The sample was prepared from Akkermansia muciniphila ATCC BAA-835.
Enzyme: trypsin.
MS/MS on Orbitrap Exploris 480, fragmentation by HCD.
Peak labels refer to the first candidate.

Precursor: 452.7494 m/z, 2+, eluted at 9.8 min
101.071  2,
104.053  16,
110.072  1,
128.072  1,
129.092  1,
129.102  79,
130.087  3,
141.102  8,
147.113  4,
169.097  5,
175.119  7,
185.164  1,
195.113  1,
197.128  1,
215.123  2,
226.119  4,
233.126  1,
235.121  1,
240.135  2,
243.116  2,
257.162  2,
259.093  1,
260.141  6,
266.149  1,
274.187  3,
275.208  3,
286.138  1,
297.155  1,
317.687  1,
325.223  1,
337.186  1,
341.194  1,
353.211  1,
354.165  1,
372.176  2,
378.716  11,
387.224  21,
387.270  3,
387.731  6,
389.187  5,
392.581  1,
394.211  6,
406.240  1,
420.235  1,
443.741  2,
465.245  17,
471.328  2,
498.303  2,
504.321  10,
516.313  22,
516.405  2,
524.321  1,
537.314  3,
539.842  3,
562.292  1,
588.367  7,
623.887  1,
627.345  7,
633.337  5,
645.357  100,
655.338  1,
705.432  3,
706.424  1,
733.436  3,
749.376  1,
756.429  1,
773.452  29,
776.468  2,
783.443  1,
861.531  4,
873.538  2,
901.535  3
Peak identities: 175.119 = y1; 274.187 = y2; 387.270 = y3; 516.313 = y4; 645.357 = y5; 773.452 = y6; 387.224 = y6++; 260.141 = b2; 389.187 = b3; 257.162 = y2-NH3; 498.303 = y4-H2O; 627.345 = y5-H2O; 756.429 = y6-NH3; 378.716 = y6-NH3++; 243.116 = b2-NH3; 443.741 = parent-H2O++; 259.093 = internal-EE; 354.165 = internal-EEI-H2O; 372.176 = internal-EEI; 104.053 = imm(M)
Potential peptides:
1. MKEEIVR | 99%
Error: -0.6 ppm; Protein match: Phenylalanine--tRNA ligase alpha subunit (pheS, B2UP39); Protein positions: 1-7; Organism: Akkermansia muciniphila
Probable co-eluting peptide: APQPAPAPAPSRPVPVKK/4 at m/z 452.77, with 147.113 = y1; 169.097 = b2; 275.208 = y2; 297.155 = b3; 394.211 = b4; 465.245 = b5; 471.328 = y4; 633.337 = b7